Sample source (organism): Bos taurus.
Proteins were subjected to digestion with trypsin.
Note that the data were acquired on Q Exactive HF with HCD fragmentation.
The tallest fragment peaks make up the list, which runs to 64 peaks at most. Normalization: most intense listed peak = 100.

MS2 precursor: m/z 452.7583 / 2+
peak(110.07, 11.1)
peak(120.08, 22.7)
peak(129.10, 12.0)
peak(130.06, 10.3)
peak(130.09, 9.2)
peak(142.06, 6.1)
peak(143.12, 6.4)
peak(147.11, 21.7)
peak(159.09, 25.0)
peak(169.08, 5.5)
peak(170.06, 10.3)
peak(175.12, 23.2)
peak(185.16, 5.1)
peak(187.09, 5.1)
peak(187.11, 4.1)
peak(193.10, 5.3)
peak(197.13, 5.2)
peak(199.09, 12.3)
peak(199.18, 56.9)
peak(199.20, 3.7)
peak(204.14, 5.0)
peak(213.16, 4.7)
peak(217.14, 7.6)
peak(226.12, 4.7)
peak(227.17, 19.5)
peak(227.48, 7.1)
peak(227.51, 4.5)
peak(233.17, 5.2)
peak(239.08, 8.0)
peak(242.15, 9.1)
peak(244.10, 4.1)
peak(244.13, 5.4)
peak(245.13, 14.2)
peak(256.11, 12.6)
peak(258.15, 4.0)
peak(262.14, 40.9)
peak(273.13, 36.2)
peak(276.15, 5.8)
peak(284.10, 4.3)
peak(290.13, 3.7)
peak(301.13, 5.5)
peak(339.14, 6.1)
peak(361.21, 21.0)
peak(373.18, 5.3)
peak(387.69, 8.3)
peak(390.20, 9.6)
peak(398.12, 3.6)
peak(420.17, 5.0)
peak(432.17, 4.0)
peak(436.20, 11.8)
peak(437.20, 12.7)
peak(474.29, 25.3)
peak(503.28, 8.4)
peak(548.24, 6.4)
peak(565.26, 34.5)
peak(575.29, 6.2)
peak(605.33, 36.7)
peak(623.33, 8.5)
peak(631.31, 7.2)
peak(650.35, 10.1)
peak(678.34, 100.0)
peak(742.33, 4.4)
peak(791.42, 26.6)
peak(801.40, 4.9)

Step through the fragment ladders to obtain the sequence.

Precursor m/z = 452.7583, charge = 2+, neutral mass = 903.502 Da.

From a start of water plus a proton (19.018), the y ions read from the C-terminal end:
y1 175.12: +156.10 = R
y3 437.20: +262.08 = tentatively D + F, or D + M(+15.99), or M + M, order unknown
y4 565.26: +128.06 = Q
y5 678.34: +113.08 = L/I
y6 791.42: +113.08 = L/I
Beyond the last y ion, up to the whole peptide (MH+): 113.09 = L/I

Putting the steps together: LLLQ(262.08 Da)R. This is not a full sequence. L = Leu or Ile.

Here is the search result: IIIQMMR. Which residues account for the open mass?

The gap of 262.08 is MM, calculated 262.081.
Total: 903.503 Da calculated, 903.502 Da from the precursor.

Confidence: 0.99
Assigned peaks:
* 175.12 = y1
* 199.18 = a2
* 227.17 = b2
* 420.17 = y3-NH3
* 437.20 = y3
* 548.24 = y4-NH3
* 565.26 = y4
* 678.34 = y5
* 791.42 = y6